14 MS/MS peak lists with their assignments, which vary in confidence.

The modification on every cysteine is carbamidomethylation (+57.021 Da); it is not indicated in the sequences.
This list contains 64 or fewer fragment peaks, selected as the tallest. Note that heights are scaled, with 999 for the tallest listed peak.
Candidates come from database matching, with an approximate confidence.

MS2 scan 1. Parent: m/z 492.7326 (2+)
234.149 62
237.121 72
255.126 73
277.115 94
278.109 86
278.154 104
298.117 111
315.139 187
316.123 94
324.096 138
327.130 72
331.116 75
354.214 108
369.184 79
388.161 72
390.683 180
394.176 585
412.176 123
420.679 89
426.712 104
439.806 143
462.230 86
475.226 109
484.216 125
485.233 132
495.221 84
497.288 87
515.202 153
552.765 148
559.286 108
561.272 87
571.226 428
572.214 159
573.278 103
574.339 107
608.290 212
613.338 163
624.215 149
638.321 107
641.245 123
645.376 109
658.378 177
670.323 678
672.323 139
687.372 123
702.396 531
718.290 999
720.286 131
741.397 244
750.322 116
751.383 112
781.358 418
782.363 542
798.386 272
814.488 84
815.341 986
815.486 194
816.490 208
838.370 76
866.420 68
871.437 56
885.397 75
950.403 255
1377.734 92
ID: WQIYCSK (75%)
Fragment ions:
234.149 62 y_2
237.121 72 ?
255.126 73 ?
277.115 94 ?
278.109 86 ?
278.154 104 ?
298.117 111 b_2-17
315.139 187 b_2
316.123 94 ?
324.096 138 ?
327.130 72 ?
331.116 75 ?
354.214 108 ?
369.184 79 ?
388.161 72 ?
390.683 180 y_6-18^2
394.176 585 y_3
412.176 123 ?
420.679 89 ?
426.712 104 ?
439.806 143 ?
462.230 86 ?
475.226 109 ?
484.216 125 p-17^2
485.233 132 ?
495.221 84 ?
497.288 87 ?
515.202 153 ?
552.765 148 ?
559.286 108 ?
561.272 87 ?
571.226 428 ?
572.214 159 ?
573.278 103 b_4-18
574.339 107 ?
608.290 212 ?
613.338 163 ?
624.215 149 ?
638.321 107 ?
641.245 123 ?
645.376 109 ?
658.378 177 ?
670.323 678 y_5
672.323 139 ?
687.372 123 ?
702.396 531 ?
718.290 999 ?
720.286 131 ?
741.397 244 ?
750.322 116 ?
751.383 112 ?
781.358 418 y_6-17
782.363 542 ?
798.386 272 y_6
814.488 84 ?
815.341 986 ?
815.486 194 ?
816.490 208 ?
838.370 76 b_6
866.420 68 ?
871.437 56 ?
885.397 75 ?
950.403 255 ?
1377.734 92 ?

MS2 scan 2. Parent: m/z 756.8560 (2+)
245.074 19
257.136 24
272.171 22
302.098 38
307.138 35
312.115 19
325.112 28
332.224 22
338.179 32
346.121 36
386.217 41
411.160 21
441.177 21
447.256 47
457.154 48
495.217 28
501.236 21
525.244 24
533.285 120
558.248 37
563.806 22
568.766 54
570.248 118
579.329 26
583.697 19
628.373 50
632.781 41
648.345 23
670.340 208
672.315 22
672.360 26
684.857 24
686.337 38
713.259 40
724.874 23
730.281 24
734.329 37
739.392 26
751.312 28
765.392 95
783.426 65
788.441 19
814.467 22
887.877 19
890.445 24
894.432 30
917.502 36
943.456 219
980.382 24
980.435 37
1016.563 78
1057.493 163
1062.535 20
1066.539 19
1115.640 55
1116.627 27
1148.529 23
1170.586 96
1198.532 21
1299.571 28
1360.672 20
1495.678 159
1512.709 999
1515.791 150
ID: GFSRGGGDRGYGGNR (30%); else KEGNEFKM(+15.99)M(+15.99)PNR (10%)
Another sequence also explains some of the peaks.
Fragment ions (first sequence):
245.074 19 ?
257.136 24 ?
272.171 22 ?
302.098 38 ?
307.138 35 ?
312.115 19 ?
325.112 28 ?
332.224 22 ?
338.179 32 ?
346.121 36 ?
386.217 41 ?
411.160 21 ?
441.177 21 ?
447.256 47 ?
457.154 48 ?
495.217 28 ?
501.236 21 ?
525.244 24 ?
533.285 120 ?
558.248 37 ?
563.806 22 ?
568.766 54 ?
570.248 118 ?
579.329 26 ?
583.697 19 ?
628.373 50 ?
632.781 41 ?
648.345 23 ?
670.340 208 ?
672.315 22 ?
672.360 26 ?
684.857 24 ?
686.337 38 ?
713.259 40 ?
724.874 23 ?
730.281 24 ?
734.329 37 b_8
739.392 26 ?
751.312 28 ?
765.392 95 ?
783.426 65 ?
788.441 19 ?
814.467 22 ?
887.877 19 ?
890.445 24 ?
894.432 30 y_8
917.502 36 ?
943.456 219 ?
980.382 24 ?
980.435 37 ?
1016.563 78 ?
1057.493 163 ?
1062.535 20 ?
1066.539 19 ?
1115.640 55 ?
1116.627 27 ?
1148.529 23 ?
1170.586 96 ?
1198.532 21 ?
1299.571 28 ?
1360.672 20 ?
1495.678 159 ?
1512.709 999 p
1515.791 150 ?

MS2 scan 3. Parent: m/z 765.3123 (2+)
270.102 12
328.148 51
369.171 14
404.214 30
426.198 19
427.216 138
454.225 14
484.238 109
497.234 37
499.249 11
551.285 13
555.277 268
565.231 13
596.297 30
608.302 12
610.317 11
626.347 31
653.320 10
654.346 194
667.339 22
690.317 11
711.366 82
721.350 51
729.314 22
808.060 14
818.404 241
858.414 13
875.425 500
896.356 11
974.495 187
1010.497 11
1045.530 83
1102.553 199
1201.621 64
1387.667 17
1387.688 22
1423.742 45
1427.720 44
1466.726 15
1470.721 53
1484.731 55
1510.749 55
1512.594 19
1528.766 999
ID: WADNFMAEGCGGSK (60%)
Fragment ions:
270.102 12 ?
328.148 51 ?
369.171 14 ?
404.214 30 ?
426.198 19 ?
427.216 138 ?
454.225 14 ?
484.238 109 ?
497.234 37 ?
499.249 11 ?
551.285 13 ?
555.277 268 ?
565.231 13 y_6
596.297 30 ?
608.302 12 ?
610.317 11 ?
626.347 31 ?
653.320 10 ?
654.346 194 ?
667.339 22 ?
690.317 11 ?
711.366 82 ?
721.350 51 ?
729.314 22 ?
808.060 14 ?
818.404 241 ?
858.414 13 ?
875.425 500 ?
896.356 11 y_9
974.495 187 ?
1010.497 11 ?
1045.530 83 ?
1102.553 199 ?
1201.621 64 ?
1387.667 17 ?
1387.688 22 ?
1423.742 45 ?
1427.720 44 ?
1466.726 15 ?
1470.721 53 ?
1484.731 55 ?
1510.749 55 ?
1512.594 19 ?
1528.766 999 ?

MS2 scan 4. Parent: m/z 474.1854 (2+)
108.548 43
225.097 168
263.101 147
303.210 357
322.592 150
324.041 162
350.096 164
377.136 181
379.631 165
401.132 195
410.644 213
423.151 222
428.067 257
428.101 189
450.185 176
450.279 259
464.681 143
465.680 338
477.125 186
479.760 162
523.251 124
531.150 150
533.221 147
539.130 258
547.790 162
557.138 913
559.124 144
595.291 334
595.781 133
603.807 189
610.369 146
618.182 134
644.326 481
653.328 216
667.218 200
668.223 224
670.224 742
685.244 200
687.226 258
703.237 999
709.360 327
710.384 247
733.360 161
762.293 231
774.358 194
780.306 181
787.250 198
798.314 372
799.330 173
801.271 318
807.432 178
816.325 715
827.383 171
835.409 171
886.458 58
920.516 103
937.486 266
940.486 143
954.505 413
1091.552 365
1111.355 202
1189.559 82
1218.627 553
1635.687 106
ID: no confident match

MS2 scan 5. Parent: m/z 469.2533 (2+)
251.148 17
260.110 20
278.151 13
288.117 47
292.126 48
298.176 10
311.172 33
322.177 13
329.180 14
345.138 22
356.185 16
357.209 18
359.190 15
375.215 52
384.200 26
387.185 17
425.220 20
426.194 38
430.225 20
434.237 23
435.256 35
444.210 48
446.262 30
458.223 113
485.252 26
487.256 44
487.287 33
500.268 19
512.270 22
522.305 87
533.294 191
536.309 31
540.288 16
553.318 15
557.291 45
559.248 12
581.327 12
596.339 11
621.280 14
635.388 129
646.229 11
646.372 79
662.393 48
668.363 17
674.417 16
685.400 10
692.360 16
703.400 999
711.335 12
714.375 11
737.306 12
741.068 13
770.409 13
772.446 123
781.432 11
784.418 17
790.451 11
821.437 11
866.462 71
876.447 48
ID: AYSVAEAVK (35%)
Fragment ions:
251.148 17 ?
260.110 20 ?
278.151 13 ?
288.117 47 ?
292.126 48 ?
298.176 10 ?
311.172 33 ?
322.177 13 ?
329.180 14 ?
345.138 22 ?
356.185 16 ?
357.209 18 ?
359.190 15 ?
375.215 52 ?
384.200 26 ?
387.185 17 int SVAE
425.220 20 y_8-17^2
426.194 38 ?
430.225 20 ?
434.237 23 ?
435.256 35 ?
444.210 48 ?
446.262 30 y_4
458.223 113 ?
485.252 26 ?
487.256 44 ?
487.287 33 ?
500.268 19 y_5-17
512.270 22 ?
522.305 87 ?
533.294 191 ?
536.309 31 ?
540.288 16 ?
553.318 15 ?
557.291 45 ?
559.248 12 ?
581.327 12 ?
596.339 11 ?
621.280 14 b_6
635.388 129 ?
646.229 11 ?
646.372 79 ?
662.393 48 ?
668.363 17 ?
674.417 16 ?
685.400 10 y_7-18
692.360 16 ?
703.400 999 y_7
711.335 12 ?
714.375 11 ?
737.306 12 ?
741.068 13 ?
770.409 13 ?
772.446 123 ?
781.432 11 ?
784.418 17 ?
790.451 11 ?
821.437 11 ?
866.462 71 y_8
876.447 48 ?

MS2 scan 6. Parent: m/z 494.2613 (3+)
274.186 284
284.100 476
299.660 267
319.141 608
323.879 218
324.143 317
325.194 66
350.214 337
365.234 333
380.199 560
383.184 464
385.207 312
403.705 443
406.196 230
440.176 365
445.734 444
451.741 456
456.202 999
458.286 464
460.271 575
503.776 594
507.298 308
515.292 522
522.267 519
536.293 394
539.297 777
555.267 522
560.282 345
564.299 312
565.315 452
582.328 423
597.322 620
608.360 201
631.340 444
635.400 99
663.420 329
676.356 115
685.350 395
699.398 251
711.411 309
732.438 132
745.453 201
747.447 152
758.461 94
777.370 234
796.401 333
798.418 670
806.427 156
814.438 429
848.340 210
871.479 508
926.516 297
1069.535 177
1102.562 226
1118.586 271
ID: none found

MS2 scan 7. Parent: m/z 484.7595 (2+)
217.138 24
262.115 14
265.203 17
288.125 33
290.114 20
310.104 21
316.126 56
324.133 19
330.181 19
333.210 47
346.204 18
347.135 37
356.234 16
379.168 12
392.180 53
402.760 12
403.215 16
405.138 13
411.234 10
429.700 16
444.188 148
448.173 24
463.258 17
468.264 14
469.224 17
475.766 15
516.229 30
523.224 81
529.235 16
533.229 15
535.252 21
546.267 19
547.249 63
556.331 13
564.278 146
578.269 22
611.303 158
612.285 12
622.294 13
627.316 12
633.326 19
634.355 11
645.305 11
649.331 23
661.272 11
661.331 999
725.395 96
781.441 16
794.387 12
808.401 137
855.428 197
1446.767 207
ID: unassigned

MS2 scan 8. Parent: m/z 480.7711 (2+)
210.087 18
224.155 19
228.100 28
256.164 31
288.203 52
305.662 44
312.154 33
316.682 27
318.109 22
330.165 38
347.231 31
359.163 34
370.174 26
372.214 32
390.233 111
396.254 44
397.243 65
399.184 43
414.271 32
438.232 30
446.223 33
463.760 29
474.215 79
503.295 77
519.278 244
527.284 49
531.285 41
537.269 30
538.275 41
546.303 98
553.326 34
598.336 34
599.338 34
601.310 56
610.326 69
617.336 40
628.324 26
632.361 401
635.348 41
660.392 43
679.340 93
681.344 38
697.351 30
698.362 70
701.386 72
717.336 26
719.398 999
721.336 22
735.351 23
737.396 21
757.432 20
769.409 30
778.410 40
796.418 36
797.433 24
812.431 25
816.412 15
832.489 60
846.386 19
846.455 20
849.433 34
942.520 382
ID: QISLEGSVK (95%)
Fragment ions:
210.087 18 ?
224.155 19 ?
228.100 28 ?
256.164 31 ?
288.203 52 ?
305.662 44 ?
312.154 33 b_3-17
316.682 27 y_6^2
318.109 22 ?
330.165 38 int SLE
347.231 31 ?
359.163 34 ?
370.174 26 ?
372.214 32 ?
390.233 111 y_4
396.254 44 ?
397.243 65 ?
399.184 43 ?
414.271 32 ?
438.232 30 ?
446.223 33 ?
463.760 29 ?
474.215 79 ?
503.295 77 ?
519.278 244 y_5
527.284 49 ?
531.285 41 ?
537.269 30 ?
538.275 41 ?
546.303 98 ?
553.326 34 ?
598.336 34 ?
599.338 34 ?
601.310 56 ?
610.326 69 b_6-18
617.336 40 ?
628.324 26 b_6
632.361 401 y_6
635.348 41 ?
660.392 43 ?
679.340 93 ?
681.344 38 ?
697.351 30 b_7-18
698.362 70 ?
701.386 72 y_7-18
717.336 26 ?
719.398 999 y_7
721.336 22 ?
735.351 23 ?
737.396 21 ?
757.432 20 ?
769.409 30 ?
778.410 40 ?
796.418 36 b_8-18
797.433 24 ?
812.431 25 ?
816.412 15 ?
832.489 60 y_8
846.386 19 ?
846.455 20 ?
849.433 34 ?
942.520 382 ?

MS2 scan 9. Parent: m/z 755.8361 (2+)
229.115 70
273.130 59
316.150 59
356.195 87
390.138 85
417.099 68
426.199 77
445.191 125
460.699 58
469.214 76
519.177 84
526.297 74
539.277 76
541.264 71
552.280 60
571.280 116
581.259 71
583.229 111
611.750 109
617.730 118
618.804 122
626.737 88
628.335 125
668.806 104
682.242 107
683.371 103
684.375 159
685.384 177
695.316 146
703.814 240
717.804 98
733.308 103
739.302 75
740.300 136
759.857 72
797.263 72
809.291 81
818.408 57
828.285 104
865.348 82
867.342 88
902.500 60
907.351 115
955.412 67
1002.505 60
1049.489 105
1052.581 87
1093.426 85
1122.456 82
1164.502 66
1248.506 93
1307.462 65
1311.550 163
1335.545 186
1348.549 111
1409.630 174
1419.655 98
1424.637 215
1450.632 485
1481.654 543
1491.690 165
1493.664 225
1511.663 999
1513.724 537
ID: no reliable match

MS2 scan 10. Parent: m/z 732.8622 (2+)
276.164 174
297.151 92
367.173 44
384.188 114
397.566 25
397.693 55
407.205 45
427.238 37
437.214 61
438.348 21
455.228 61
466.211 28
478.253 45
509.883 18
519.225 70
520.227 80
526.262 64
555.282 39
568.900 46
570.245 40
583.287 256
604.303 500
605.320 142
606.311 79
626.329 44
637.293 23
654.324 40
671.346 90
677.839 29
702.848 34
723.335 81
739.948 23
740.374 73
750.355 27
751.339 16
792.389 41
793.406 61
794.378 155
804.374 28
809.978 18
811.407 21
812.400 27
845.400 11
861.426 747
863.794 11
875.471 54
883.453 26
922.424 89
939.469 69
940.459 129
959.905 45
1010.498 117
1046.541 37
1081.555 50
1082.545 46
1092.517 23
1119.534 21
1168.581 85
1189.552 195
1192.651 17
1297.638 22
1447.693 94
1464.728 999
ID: unassigned

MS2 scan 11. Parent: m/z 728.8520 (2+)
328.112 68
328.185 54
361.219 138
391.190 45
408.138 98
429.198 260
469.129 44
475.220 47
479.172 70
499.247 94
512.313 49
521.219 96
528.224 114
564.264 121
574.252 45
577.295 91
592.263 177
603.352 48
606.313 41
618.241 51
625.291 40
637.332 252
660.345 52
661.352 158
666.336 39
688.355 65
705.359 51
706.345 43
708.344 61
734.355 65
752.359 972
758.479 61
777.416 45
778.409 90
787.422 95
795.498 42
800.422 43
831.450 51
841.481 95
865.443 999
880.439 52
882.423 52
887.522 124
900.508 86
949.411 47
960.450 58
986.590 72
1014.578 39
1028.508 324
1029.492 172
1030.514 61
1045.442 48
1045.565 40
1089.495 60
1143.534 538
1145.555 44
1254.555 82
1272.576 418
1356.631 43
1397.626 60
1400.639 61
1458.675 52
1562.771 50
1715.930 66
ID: unassigned

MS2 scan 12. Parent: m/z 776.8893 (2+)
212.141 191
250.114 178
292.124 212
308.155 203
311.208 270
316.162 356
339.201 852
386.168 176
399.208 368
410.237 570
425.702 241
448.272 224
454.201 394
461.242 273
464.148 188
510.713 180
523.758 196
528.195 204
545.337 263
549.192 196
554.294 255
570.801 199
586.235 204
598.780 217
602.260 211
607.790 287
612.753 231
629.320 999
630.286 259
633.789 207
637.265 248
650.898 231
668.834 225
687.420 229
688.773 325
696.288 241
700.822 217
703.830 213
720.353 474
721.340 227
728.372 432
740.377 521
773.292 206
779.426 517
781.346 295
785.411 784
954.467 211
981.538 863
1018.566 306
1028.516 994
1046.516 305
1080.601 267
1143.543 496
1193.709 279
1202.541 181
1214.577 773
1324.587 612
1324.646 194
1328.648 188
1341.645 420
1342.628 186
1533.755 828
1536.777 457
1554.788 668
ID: unassigned

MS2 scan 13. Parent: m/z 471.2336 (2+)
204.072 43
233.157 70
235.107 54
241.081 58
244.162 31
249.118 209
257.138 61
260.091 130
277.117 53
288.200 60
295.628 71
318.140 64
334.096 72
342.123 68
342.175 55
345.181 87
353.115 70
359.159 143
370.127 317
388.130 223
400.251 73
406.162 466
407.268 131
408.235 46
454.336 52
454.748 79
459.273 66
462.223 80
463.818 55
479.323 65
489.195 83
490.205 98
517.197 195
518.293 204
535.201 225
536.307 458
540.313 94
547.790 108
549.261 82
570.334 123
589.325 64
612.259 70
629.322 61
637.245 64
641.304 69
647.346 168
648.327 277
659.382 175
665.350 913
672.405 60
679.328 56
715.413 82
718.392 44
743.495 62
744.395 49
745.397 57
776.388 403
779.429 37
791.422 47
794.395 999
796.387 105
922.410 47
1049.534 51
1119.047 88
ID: FEEEFIK (65%)
Fragment ions:
204.072 43 ?
233.157 70 ?
235.107 54 ?
241.081 58 ?
244.162 31 ?
249.118 209 a_2
257.138 61 ?
260.091 130 ?
277.117 53 b_2
288.200 60 ?
295.628 71 ?
318.140 64 ?
334.096 72 ?
342.123 68 ?
342.175 55 ?
345.181 87 ?
353.115 70 ?
359.159 143 ?
370.127 317 ?
388.130 223 ?
400.251 73 ?
406.162 466 b_3
407.268 131 y_3
408.235 46 ?
454.336 52 ?
454.748 79 ?
459.273 66 ?
462.223 80 p-18^2
463.818 55 ?
479.323 65 ?
489.195 83 ?
490.205 98 ?
517.197 195 b_4-18
518.293 204 y_4-18
535.201 225 b_4
536.307 458 y_4
540.313 94 ?
547.790 108 ?
549.261 82 ?
570.334 123 ?
589.325 64 ?
612.259 70 ?
629.322 61 ?
637.245 64 ?
641.304 69 ?
647.346 168 y_5-18
648.327 277 y_5-17
659.382 175 ?
665.350 913 y_5
672.405 60 ?
679.328 56 ?
715.413 82 ?
718.392 44 ?
743.495 62 ?
744.395 49 ?
745.397 57 ?
776.388 403 y_6-18
779.429 37 ?
791.422 47 ?
794.395 999 y_6
796.387 105 ?
922.410 47 ?
1049.534 51 ?
1119.047 88 ?

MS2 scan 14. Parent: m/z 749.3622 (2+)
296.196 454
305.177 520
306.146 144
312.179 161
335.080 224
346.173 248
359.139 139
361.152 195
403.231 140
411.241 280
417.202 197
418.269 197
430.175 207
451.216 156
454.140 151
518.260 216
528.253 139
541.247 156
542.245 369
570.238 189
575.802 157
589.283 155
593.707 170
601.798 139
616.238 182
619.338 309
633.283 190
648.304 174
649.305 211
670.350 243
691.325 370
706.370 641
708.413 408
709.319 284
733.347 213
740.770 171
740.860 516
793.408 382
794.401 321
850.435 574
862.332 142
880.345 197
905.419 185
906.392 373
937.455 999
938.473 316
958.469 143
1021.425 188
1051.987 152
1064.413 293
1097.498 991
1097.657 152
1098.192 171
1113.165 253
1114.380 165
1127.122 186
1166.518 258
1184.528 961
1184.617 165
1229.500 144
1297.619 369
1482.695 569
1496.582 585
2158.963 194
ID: none found

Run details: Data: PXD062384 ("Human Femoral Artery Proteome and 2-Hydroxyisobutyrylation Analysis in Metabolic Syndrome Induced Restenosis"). The sample analysed here came from Homo sapiens. The proteins had been digested by trypsin. Analysis was carried out on timsTOF Pro. Fragment peaks have been charge-reduced to 1+ wherever their charge could be determined.